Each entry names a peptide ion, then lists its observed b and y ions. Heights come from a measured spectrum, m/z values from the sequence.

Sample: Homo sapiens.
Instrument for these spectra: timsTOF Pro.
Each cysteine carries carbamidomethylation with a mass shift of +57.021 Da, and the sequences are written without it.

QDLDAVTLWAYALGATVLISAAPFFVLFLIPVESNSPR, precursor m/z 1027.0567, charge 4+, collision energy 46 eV
(244.093 54%) [b2]
(357.177 51%) [b3]
(359.204 49%) [y3]
(472.204 94%) [b4]
(473.247 28%) [y4]
(543.241 15%) [b5]
(642.309 54%) [b6]
(743.357 61%) [b7]
(788.390 69%) [y7]
(885.442 100%) [y8]
(998.527 46%) [y9]
(1113.557 44%) [b10]
(1258.679 32%) [y11]
(1276.621 17%) [b11]
(1347.658 32%) [b12]

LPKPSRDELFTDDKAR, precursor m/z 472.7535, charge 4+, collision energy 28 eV
(246.156 33%) [y2]
(339.239 60%) [b3]
(353.180 38%) [y6 2+]
(374.251 100%) [y3]
(426.714 65%) [y7 2+]
(489.278 83%) [y4]
(592.327 66%) [b10 2+]
(604.305 91%) [y5]
(700.364 36%) [b12 2+]
(705.353 85%) [y6]
(726.857 47%) [y12 2+]
(775.384 45%) [y13 2+]
(839.431 64%) [y14 2+]
(852.421 15%) [y7]
(923.495 45%) [b8]

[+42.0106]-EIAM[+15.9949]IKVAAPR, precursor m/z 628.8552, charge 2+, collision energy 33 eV
(414.246 5%) [y4]
(503.217 47%) [b4]
(513.314 100%) [y5]
(616.301 9%) [b5]
(641.409 76%) [y6]
(754.493 53%) [y7]
(843.464 38%) [b7]
(901.529 35%) [y8]

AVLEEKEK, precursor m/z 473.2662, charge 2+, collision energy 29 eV
(276.155 51%) [y2]
(404.250 78%) [y3]
(533.293 82%) [y4]
(542.282 100%) [b5]
(662.336 81%) [y5]
(775.420 31%) [y6]
(874.488 32%) [y7]

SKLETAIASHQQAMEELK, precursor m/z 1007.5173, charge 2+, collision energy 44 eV
(216.134 11%) [b2]
(260.197 64%) [y2]
(329.218 30%) [b3]
(389.239 54%) [y3]
(518.282 51%) [y4]
(630.346 48%) [b6]
(649.323 37%) [y5]
(720.360 47%) [y6]
(743.430 40%) [b7]
(814.467 12%) [b8]
(848.418 100%) [y7]
(901.499 82%) [b9]
(1038.558 39%) [b10]
(1113.536 50%) [y9]
(1200.568 57%) [y10]
(1271.605 12%) [y11]
(1496.753 12%) [b14]

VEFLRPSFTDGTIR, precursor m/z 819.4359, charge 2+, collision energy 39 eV
(229.118 28%) [b2]
(376.187 28%) [b3]
(446.272 100%) [y4]
(489.271 16%) [b4]
(561.299 16%) [y5]
(645.372 40%) [b5]
(662.347 37%) [y6]
(809.415 7%) [y7]
(829.457 17%) [b7]
(993.500 9%) [y9]
(1192.600 32%) [b10]
(1463.753 12%) [b13]

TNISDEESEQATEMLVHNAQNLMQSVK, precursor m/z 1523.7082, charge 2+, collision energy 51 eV
(333.213 48%) [y3]
(461.272 90%) [y4]
(531.241 85%) [b5]
(660.284 100%) [b6]
(947.498 54%) [y8]
(1204.496 48%) [b11]
(1269.637 62%) [y11]

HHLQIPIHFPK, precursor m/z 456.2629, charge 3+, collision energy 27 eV
(244.166 23%) [y2]
(258.638 13%) [b4 2+]
(275.125 38%) [b2]
(363.706 31%) [b6 2+]
(369.719 29%) [y6 2+]
(388.209 35%) [b3]
(391.234 49%) [y3]
(426.261 32%) [y7 2+]
(490.290 12%) [y8 2+]
(516.268 100%) [b4]
(528.293 5%) [y4]
(629.352 45%) [b5]
(641.377 66%) [y5]
(738.430 28%) [y6]
(839.489 46%) [b7]
(851.514 27%) [y7]

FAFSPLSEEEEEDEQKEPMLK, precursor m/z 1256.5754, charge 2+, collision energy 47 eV
(219.113 100%) [b2]
(366.181 38%) [b3]
(391.237 26%) [y3]
(453.213 50%) [b4]
(488.290 31%) [y4]
(663.350 11%) [b6]
(750.382 11%) [b7]
(879.425 10%) [b8]
(1246.598 22%) [y10]